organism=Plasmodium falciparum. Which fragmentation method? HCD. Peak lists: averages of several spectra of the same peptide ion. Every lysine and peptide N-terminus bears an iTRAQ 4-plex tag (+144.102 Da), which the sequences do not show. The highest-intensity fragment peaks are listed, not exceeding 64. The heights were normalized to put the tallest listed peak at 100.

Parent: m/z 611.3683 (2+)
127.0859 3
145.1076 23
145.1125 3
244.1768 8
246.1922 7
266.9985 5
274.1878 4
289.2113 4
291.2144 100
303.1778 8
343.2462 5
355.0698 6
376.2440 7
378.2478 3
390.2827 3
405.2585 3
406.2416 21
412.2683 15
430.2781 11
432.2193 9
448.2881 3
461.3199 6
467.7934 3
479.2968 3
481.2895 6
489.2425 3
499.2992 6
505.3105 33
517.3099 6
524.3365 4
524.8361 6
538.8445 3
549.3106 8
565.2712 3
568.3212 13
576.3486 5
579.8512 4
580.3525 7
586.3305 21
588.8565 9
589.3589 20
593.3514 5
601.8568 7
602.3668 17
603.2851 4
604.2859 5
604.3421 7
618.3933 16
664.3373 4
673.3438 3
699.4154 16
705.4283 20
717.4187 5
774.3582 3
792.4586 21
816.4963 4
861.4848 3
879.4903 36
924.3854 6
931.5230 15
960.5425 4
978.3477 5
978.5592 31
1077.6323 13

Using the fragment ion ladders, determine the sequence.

Precursor (2+) at m/z 611.3683: neutral mass 1220.722 Da.

y series, C-terminal end first, starting from the mass of water plus a proton (19.018):
y1 291.2144: +272.1966 = K(+144.10)
y2 406.2416: +115.0272 = D
y3 505.3105: +99.0689 = V
y4 618.3933: +113.0828 = L/I
y5 705.4283: +87.0350 = S
y6 792.4586: +87.0303 = S
y7 879.4903: +87.0317 = S
y8 978.5592: +99.0689 = V
Final y -> MH+: 243.17 = V with the terminal +144.10

b series read N-terminus first; origin at a proton (1.007):
b1 244.1768: +243.1695 = V with the terminal +144.10
b2 343.2462: +99.0694 = V
b3 430.2781: +87.0319 = S
b4 517.3099: +87.0318 = S
b5 604.3421: +87.0322 = S
b7 816.4963: +212.1542 = a gap that could be L/I + V
b8 931.5230: +115.0267 = D
Last b ion to whole peptide (MH+, less water): 272.20 = K(+144.10)

The matching peptide is VVSSSIVDK; 1220.722 Da is its calculated mass. The mass differences alone cannot distinguish L from I.

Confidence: very strong, 99%
Assigned peaks: y1+ 291.2144 | y2+ 406.2416 | y3+ 505.3105 | y4+ 618.3933 | y5+ 705.4283 | y6+ 792.4586 | y7+ 879.4903 | y8+ 978.5592 | b1+ 244.1768 | b2+ 343.2462 | b3+ 430.2781 | b4+ 517.3099 | b5+ 604.3421 | b7+ 816.4963 | b8+ 931.5230 | y1-NH3+ 274.1878 | y7-H2O+ 861.4848 | y8-H2O+ 960.5425 | b3-H2O+ 412.2683 | b4-H2O+ 499.2992 | b5-H2O+ 586.3305 | b6-H2O+ 699.4154 | a5+ 576.3486 | precursor-H2O++ 602.3668 | cleaved tag 145.1076